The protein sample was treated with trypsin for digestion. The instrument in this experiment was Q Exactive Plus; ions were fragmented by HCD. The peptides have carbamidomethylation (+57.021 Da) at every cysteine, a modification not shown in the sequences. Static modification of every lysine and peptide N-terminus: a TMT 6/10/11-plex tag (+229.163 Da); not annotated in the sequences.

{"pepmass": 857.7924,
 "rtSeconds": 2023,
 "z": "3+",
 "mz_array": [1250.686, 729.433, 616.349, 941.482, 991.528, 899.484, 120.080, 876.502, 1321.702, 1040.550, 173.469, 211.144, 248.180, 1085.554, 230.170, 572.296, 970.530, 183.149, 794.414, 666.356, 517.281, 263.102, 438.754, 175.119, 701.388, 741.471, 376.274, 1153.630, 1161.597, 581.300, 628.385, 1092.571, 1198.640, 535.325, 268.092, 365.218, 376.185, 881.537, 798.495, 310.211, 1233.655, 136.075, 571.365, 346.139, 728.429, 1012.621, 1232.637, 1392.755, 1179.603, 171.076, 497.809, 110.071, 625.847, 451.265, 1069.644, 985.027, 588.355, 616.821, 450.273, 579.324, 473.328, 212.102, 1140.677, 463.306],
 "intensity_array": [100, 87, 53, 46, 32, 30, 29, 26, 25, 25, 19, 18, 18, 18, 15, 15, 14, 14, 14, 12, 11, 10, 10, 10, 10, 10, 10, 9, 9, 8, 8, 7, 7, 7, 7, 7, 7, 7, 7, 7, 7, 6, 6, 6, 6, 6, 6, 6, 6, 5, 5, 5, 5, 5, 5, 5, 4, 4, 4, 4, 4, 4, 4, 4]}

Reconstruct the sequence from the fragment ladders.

Since the precursor at m/z 857.7924 has charge 3+, its neutral mass is 2570.355 Da.

y-ion series, C-terminus onward, starting at 19.018 (water plus a proton):
y1 175.119: +156.101 = R
y3 451.265: +276.146 = perhaps L/I + Y (order unknown)
y4 579.324: +128.059 = Q
y5 666.356: +87.032 = S
y6 794.414: +128.058 = Q
y7 941.482: +147.068 = F
y8 1040.550: +99.068 = V
y9 1153.630: +113.080 = L/I
y10 1250.686: +97.056 = P
y12 1392.755: +142.069 = possibly A + A
From the final y ion to the full peptide (MH+): 1178.61 = a stretch of undetermined residues

Take a proton (1.007) as the start and read the b series from the N-terminus:
b(n) 517.281: +516.274 = perhaps T + W, after taking off the terminal +229.16 (order unknown)
b(n) 616.349: +99.068 = V
b(n) 729.433: +113.084 = L/I
b(n) 876.502: +147.069 = F
b(n) 991.528: +115.026 = D
b(n) 1092.571: +101.043 = T
b(n) 1179.603: +87.032 = S

What the steps support is (516.274 Da)VLFDTS(142.069 Da)PLVFQSQ(276.146 Da)R; they leave the rest open. Leu and Ile weigh the same, so both are written L.

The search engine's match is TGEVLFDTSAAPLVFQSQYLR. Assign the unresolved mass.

Gap 516.274 -> [+229.1629]-TGE (516.275)
Gap 142.069 -> AA (142.074)
Gap 276.146 -> YL (276.147)
Total: 2570.358 Da calculated, 2570.355 Da from the precursor.

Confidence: almost certain, 99%
Peaks accounted for: {"120.080": "imm. F", "136.075": "imm. Y", "175.119": "y1", "183.149": "internal PL-CO", "211.144": "internal PL", "230.170": "whole tag", "263.102": "internal FD", "310.211": "internal PLV", "376.185": "internal LFD", "451.265": "y3", "517.281": "b3", "579.324": "y4", "588.355": "a4", "616.349": "b4", "625.847": "y10(2+)", "666.356": "y5", "729.433": "b5", "794.414": "y6", "876.502": "b6", "941.482": "y7", "991.528": "b7", "1040.550": "y8", "1092.571": "b8", "1153.630": "y9", "1161.597": "b9-H2O", "1179.603": "b9", "1232.637": "b10-H2O", "1233.655": "y10-NH3", "1250.686": "y10", "1392.755": "y12"}